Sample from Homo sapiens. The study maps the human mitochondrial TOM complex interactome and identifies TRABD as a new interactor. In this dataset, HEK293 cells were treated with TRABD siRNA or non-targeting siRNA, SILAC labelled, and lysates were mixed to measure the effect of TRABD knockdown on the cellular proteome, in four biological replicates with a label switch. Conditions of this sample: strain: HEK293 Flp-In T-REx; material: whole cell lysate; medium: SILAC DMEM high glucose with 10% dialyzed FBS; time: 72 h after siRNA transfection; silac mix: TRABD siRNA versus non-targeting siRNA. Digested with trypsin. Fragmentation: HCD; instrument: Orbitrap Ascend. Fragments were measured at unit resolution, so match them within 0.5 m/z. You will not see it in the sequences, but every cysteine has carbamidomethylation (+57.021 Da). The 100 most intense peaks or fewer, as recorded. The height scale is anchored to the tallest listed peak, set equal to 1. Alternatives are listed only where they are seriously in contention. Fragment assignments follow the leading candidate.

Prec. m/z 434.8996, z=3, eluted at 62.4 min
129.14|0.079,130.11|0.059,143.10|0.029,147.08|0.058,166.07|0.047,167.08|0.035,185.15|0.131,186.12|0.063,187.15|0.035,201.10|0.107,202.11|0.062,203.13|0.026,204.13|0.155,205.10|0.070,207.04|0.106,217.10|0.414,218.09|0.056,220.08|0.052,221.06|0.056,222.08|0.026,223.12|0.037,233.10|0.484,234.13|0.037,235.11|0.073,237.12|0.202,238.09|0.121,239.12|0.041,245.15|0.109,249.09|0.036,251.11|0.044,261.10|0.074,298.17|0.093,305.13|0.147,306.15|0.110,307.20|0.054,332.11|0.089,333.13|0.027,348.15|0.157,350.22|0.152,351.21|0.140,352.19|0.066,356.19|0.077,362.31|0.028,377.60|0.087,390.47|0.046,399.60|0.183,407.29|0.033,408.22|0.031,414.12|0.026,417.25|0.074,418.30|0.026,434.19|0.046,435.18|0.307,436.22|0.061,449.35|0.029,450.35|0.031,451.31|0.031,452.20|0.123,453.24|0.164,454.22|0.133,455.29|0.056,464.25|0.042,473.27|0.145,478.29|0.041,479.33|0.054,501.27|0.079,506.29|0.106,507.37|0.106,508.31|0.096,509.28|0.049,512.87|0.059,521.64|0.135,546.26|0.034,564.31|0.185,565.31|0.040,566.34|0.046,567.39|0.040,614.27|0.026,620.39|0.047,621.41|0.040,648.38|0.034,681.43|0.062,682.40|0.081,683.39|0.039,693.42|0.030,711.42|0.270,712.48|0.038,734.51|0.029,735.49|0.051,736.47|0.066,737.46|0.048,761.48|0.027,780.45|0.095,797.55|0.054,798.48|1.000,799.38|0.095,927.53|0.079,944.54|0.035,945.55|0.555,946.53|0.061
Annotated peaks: 185.15 is y1 +R[+10.0083], 298.17 is y2 +I, 564.31 is y4 +EH, 711.42 is y5 +F, 356.19 is y5^2, 798.48 is y6 +S, 399.60 is y6^2, 945.55 is y7 +F, 473.27 is y7^2, 521.64 is y8^2 +P, 261.10 is b2 +FL, 417.25 is y3-H2O, 780.45 is y6-H2O, 233.10 is a2, 565.31 is y4 M+1, 712.48 is y5 M+1, 799.38 is y6 M+1, 946.53 is y7 M+1
Top hit: FLPFSFEHIR[+10.0083]
Reliability: 0.99
PTMs: a heavy SILAC label on R10
Molecular formula: C58[13C]6H89N11[15N]4O14
Calculated mass: 1301.6796 Da
Error: -2.0 ppm
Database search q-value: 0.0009
Species: Homo sapiens
Stretches of unproven order: F1-L2, E7-H8